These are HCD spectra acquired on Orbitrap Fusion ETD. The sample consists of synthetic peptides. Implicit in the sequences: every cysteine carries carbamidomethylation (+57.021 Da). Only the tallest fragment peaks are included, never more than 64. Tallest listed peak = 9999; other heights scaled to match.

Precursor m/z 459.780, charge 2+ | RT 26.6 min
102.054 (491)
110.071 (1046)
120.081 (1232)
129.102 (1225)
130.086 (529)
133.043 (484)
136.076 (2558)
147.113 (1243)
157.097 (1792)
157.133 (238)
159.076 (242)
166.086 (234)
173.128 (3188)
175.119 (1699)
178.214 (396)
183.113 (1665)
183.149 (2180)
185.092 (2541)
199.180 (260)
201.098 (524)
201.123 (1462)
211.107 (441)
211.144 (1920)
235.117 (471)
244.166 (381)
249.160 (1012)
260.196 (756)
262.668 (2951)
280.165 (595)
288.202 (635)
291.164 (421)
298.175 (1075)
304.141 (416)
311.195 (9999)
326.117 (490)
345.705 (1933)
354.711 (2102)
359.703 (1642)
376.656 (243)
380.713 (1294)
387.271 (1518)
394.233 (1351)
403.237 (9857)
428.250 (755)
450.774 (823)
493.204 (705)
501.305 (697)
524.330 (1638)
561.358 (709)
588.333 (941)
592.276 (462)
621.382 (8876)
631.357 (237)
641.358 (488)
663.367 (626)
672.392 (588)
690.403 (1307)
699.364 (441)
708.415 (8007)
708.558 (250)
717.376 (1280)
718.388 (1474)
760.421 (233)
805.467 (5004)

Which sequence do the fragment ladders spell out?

Charge 2+ and m/z 459.780 put the neutral mass of the precursor at 917.545 Da.

y ladder as read from the C-terminus, with water plus a proton (19.018) as the base:
y1 175.119: +156.101 = R
y2 288.202: +113.083 = L/I
y3 387.271: +99.069 = V
y4 524.330: +137.059 = H
y5 621.382: +97.052 = P
y6 708.415: +87.033 = S
y7 805.467: +97.052 = P
MH+ exceeds the last y ion by 113.09, corresponding to L/I

Reading from the N-terminal end, the b series starts at a proton (1.007):
b2 211.144: +210.137 = a gap consistent with L/I + P
b3 298.175: +87.031 = S
b? 631.357: +333.182 = a gap that this step does not resolve
Going from the last b ion to the whole peptide (MH+ minus water): 269.19 = a gap consistent with L/I + R

For the matched peptide, LPSPHVLR, the calculated mass is 917.545 Da. The masses do not tell L from I, so that choice is not read from the ladders.

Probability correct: 0.99
What each peak is: 175.119 y1, 288.202 y2, 387.271 y3, 524.330 y4, 262.668 y4++, 621.382 y5, 311.195 y5++, 708.415 y6, 354.711 y6++, 805.467 y7, 403.237 y7++, 211.144 b2, 298.175 b3, 631.357 b6, 690.403 y6-H2O, 345.705 y6-H2O++, 394.233 y7-H2O++, 280.165 b3-H2O, 183.149 a2, 450.774 precursor-H2O++, 157.097 internal PS-CO, 185.092 internal PS, 235.117 internal PH, 110.071 Imm-H